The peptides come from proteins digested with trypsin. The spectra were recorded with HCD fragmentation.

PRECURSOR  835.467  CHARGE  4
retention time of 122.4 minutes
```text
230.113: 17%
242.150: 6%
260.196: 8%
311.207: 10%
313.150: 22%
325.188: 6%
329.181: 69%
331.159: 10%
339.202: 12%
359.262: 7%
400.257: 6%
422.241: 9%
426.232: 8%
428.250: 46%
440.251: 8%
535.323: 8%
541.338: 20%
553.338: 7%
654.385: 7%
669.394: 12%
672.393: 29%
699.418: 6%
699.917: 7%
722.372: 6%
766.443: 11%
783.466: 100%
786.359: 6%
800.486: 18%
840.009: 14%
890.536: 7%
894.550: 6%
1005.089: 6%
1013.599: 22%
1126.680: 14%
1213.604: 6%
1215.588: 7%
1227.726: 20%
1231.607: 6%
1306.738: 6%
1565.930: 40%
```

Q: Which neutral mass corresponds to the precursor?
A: Using (m/z − 1.00728) × 4, the mass is 3337.839 Da.

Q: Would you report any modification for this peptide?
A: No, there is none to report.

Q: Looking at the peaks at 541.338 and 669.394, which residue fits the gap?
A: Spacing 128.056 -> glutamine (Q), residue mass 128.059.

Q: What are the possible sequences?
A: TNIVIQSTSGTEVTQTIPAGLTINVKPTDVIK - very high, 99%

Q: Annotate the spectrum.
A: y2 at 260.20, y3 at 359.26, y6 at 672.39, y7 at 800.49, y9 at 1013.60, y10 at 1126.68, y11 at 1227.73, y13++ at 699.42, y15 at 1565.93, y15++ at 783.47, y16++ at 840.01, y17++ at 890.54, y19++ at 1005.09, b3 at 329.18, b4 at 428.25, b5 at 541.34, b6 at 669.39, b12 at 1231.61, y6-H2O at 654.39, b12-H2O at 1213.60, a4 at 400.26, int TQ at 230.11, int IQ at 242.15, int TQT-H2O at 313.15, int TQT at 331.16, int IPAG at 339.20, int QTIP at 440.25, int PAGLTI at 553.34, y13++ 13C at 699.92

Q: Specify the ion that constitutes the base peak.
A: Ion: y15++. m/z: 783.466. Corresponds to the last 15 residues (PAGLTINVKPTDVIK), charge 2+.

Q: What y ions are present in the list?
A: y2, y3, y6, y7, y9, y10, y11, y13, y15, y16, y17 and y19.